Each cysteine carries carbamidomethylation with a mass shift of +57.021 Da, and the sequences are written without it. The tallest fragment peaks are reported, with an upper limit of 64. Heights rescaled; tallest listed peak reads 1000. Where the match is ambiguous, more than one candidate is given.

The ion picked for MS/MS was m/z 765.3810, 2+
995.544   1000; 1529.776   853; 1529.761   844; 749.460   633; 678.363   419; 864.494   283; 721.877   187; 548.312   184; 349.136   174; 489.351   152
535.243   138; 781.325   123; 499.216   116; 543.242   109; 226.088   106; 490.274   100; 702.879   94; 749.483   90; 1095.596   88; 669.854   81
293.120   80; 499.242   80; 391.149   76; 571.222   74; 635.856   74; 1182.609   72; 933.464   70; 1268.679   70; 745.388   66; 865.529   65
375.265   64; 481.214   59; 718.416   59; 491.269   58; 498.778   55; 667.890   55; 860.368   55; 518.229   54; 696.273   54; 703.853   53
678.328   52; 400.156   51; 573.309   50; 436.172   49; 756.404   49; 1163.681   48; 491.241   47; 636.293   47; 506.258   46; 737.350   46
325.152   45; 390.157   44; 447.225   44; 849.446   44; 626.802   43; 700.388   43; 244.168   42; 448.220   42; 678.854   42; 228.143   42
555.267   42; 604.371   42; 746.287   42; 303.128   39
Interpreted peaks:
- y4, 489.351
- y6 +PY, 749.460
- y7 +D, 864.494
- y8 +M, 995.544
- y11 +SSV, 1268.679
- y12²⁺ +S, 678.363
- y13²⁺ +S, 721.877
- b4, 349.136
- b5 +S, 436.172
- b6 +V, 535.243
- b8 +MD, 781.325
- y12-NH3²⁺, 669.854
- b9-H2O, 860.368
- precursor, 1529.776
Rank 1: SSSSSVMDPYKTLK (very strong)
Modifications: none
Calculated monoisotopic mass: 1528.7443 Da
Matched intensity: 52%
Cleavages seen: 9 of 13
Stretches of unproven order: P9-Y10, K11-K14

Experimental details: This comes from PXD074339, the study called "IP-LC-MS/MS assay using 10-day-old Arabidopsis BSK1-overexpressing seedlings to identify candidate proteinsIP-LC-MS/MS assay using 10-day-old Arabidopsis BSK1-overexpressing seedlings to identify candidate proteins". organism=Arabidopsis thaliana. Sample conditions: material: seedlings; time: 10 days; extract: anti-GFP immunoprecipitation. Enzyme: trypsin. Acquisition details: instrument timsTOF Pro, fragmentation CID.